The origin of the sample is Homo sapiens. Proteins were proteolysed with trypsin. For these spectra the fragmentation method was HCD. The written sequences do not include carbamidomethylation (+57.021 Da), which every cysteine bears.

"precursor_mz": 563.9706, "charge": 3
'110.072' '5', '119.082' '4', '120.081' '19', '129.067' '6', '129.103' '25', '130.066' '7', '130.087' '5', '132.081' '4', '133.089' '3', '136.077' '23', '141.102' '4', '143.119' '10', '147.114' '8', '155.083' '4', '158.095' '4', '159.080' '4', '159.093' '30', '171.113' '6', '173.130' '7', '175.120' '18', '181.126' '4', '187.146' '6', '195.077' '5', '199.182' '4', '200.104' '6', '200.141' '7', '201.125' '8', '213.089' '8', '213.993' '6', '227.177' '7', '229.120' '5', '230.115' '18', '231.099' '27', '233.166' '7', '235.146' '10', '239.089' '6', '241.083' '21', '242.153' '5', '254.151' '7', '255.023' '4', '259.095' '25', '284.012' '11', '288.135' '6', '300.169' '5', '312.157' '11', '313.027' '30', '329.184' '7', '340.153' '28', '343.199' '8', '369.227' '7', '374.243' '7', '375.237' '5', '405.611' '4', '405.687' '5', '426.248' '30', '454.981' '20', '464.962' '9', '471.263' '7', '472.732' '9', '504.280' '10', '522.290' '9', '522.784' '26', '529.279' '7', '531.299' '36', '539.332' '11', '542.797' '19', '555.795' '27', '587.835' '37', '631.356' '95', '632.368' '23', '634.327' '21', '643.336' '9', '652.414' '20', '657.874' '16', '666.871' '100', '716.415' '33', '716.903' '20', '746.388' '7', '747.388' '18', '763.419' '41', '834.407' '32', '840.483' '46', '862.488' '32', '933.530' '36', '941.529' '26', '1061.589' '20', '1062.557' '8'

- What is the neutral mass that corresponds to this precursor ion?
  The value is 1688.890 Da, the product of (m/z − 1.00728) and 3.

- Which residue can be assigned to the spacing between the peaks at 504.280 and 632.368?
  The two peaks differ by 128.088; this matches lysine (K), residue mass 128.095.

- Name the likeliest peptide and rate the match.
  EEVASLQAVMKETVR (0.99)

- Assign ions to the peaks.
  143.119	internal-VA-CO
158.095	y(1)-NH3
171.113	internal-VA
173.130	internal-SL-CO
175.120	y(1)
200.104	internal-QA
201.125	internal-SL
229.120	internal-EV
231.099	a(2)
241.083	b(2)-H2O
242.153	internal-LQ
259.095	b(2)
329.184	internal-SLQ
340.153	b(3)-H2O
375.237	y(3)
504.280	y(4)
522.290	y(9)-H2O²⁺
522.784	y(9)-NH3²⁺
531.299	y(9)²⁺
587.835	y(10)²⁺
631.356	y(11)²⁺
632.368	y(5)
657.874	y(12)-H2O²⁺
666.871	y(12)²⁺
716.415	y(13)²⁺
746.388	y(6)-NH3
763.419	y(6)
862.488	y(7)
933.530	y(8)
1061.589	y(9)
Likely also present: TQLWEAQAEMENIK, 3+, precursor 564.28. Ions: y(1) 147.114, b(2) 230.115, b(3) 343.199, y(3) 374.243, b(4) 529.279, y(5) 634.327, y(7) 834.407